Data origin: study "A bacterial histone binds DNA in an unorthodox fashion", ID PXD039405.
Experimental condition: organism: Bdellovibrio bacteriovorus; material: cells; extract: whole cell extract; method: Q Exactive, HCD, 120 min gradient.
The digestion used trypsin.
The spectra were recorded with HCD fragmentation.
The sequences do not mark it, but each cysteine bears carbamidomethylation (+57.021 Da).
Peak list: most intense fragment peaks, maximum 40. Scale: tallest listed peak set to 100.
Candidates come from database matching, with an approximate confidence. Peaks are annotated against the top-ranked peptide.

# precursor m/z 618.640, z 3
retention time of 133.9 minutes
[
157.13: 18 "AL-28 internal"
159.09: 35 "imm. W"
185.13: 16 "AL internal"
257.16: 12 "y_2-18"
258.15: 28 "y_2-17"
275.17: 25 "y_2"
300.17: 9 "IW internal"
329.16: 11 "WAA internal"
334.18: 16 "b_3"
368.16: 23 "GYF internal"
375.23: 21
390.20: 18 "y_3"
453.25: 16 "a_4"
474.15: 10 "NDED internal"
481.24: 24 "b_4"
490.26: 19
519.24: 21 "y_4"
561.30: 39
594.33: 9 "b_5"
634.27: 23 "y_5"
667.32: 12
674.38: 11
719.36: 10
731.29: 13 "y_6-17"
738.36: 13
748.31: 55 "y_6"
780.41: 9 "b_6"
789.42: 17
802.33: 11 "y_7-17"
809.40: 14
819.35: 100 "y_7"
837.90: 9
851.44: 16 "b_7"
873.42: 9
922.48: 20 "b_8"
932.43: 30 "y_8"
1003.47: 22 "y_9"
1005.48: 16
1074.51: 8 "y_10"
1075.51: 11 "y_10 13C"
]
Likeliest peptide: IGYFIWAALANDEDQK
Chance of being right: 99%
Calculated monoisotopic mass: 1852.8996 Da | Bonds covered: 12 of 15 | Protein: Chemotaxis protein (B9G79_09725, A0A1Z3N8P6) | Protein positions: 68-83 | Neutral mass: 1852.898 Da | Order not fixed by the main ion series: I1-Y3, Q15-K16